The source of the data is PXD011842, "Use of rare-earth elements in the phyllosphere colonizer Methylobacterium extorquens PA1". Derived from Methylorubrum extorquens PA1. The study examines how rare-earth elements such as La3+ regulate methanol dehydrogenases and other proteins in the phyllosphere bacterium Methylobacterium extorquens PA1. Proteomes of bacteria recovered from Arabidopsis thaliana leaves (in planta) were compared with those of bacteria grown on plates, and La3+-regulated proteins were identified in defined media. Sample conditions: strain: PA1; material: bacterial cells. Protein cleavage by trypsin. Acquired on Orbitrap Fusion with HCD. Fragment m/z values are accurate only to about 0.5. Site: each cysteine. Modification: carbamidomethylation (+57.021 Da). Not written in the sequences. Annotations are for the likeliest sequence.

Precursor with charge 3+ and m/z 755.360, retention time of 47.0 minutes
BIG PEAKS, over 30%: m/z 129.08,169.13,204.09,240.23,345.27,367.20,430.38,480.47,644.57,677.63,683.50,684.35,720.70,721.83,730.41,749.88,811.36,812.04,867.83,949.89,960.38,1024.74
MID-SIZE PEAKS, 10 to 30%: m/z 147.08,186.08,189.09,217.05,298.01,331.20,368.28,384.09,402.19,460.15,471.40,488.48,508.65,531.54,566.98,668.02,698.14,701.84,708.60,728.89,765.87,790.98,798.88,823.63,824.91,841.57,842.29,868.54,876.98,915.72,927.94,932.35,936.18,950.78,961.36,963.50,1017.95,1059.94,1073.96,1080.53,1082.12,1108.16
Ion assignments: 129.08 y1-H2O, 147.08 y1, 186.08 y2-H2O, 189.09 a2, 204.09 y2, 217.05 b2, 367.20 y3, 368.28 y3 isotope, 683.50 y18³⁺, 684.35 y6, 721.83 y19³⁺, 790.98 b14²⁺, 811.36 y14²⁺, 841.57 b15²⁺, 867.83 y15²⁺, 949.89 b17²⁺, 960.38 y17²⁺, 1024.74 y18²⁺, 1059.94 b19²⁺, 1082.12 y19²⁺
Putative peptide: TDEGKIYQRPFGGMTTDYGK (99%)
Formula: C99H150N26O33S; Matched intensity: 47%; Backbone bonds with an ion: 10 of 19; Order taken from the database: G4-K5, Y7-M14, T16-D17